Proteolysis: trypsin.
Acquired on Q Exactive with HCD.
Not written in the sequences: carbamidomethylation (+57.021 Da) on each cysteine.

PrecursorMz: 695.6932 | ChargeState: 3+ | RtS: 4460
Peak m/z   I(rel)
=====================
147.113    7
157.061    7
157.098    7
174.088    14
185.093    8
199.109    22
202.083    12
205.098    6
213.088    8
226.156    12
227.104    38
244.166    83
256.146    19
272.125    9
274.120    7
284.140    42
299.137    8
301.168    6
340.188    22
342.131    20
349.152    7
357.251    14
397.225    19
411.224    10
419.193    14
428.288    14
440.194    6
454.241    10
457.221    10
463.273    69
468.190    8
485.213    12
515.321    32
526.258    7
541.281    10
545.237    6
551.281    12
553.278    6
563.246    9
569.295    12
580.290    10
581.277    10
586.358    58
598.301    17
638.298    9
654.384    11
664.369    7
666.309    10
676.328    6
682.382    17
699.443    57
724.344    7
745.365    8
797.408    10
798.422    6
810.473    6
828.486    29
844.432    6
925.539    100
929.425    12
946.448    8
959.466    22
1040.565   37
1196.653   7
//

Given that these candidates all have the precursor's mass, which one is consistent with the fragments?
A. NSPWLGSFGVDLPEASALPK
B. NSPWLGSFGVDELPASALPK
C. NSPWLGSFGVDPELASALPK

Candidate C, NSPWLGSFGVDPELASALPK. Matched fragment ions of the b and y series: 15 for A, 15 for B and 17 for C.

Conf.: 99%
Fragment ions:
- y(1), 147.113
- internal-GV, 157.098
- a(2), 174.088
- internal-SP, 185.093
- internal-PE-CO, 199.109
- b(2), 202.083
- internal-FG, 205.098
- internal-DP, 213.088
- y(2)-H2O, 226.156
- internal-PE, 227.104
- y(2), 244.166
- internal-PW-CO, 256.146
- internal-GVD, 272.125
- internal-PW, 284.140
- b(3), 299.137
- internal-PEL, 340.188
- internal-DPE, 342.131
- internal-GSFG, 349.152
- y(3), 357.251
- internal-PWL, 397.225
- internal-PELA, 411.224
- internal-FGVD, 419.193
- y(4), 428.288
- a(4), 457.221
- y(9)++, 463.273
- b(4)-NH3, 468.190
- b(4), 485.213
- y(5), 515.321
- internal-PWLGS, 541.281
- internal-PELASA, 569.295
- b(5)-H2O, 580.290
- b(5)-NH3, 581.277
- y(6), 586.358
- b(5), 598.301
- b(6)-NH3, 638.298
- y(7), 699.443
- b(7)-H2O, 724.344
- y(8)-H2O, 810.473
- y(8), 828.486
- y(9), 925.539
- b(9)-NH3, 929.425
- b(9), 946.448
- y(10), 1040.565
- y(12), 1196.653